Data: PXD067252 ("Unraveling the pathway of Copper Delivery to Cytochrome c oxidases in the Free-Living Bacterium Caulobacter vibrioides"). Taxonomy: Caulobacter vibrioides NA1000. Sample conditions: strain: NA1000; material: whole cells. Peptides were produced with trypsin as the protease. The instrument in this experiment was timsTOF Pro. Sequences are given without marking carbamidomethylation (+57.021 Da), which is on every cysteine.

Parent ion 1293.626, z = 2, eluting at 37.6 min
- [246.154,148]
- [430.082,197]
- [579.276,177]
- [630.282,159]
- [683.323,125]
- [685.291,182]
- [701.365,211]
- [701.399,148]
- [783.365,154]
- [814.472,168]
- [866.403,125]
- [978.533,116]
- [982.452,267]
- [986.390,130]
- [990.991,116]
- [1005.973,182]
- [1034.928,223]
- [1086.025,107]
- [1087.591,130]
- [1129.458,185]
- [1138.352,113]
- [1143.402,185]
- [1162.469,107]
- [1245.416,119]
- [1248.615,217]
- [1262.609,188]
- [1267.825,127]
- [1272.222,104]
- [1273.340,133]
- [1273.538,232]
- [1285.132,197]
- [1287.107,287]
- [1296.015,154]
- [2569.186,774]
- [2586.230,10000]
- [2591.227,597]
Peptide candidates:
- QPVM(+15.99)QTPCTGPGWTAGSLCPVVAR [weak]
Annotated peaks:
- [246.154,148] <y2>
- [430.082,197] <?>
- [579.276,177] <?>
- [630.282,159] <?>
- [683.323,125] <b6-18>
- [685.291,182] <?>
- [701.365,211] <y6>
- [701.399,148] <?>
- [783.365,154] <?>
- [814.472,168] <y7>
- [866.403,125] <?>
- [978.533,116] <?>
- [982.452,267] <?>
- [986.390,130] <?>
- [990.991,116] <?>
- [1005.973,182] <?>
- [1034.928,223] <?>
- [1086.025,107] <?>
- [1087.591,130] <?>
- [1129.458,185] <?>
- [1138.352,113] <?>
- [1143.402,185] <?>
- [1162.469,107] <?>
- [1245.416,119] <?>
- [1248.615,217] <?>
- [1262.609,188] <?>
- [1267.825,127] <?>
- [1272.222,104] <?>
- [1273.340,133] <?>
- [1273.538,232] <?>
- [1285.132,197] <?>
- [1287.107,287] <?>
- [1296.015,154] <?>
- [2569.186,774] <?>
- [2586.230,10000] <prec>
- [2591.227,597] <?>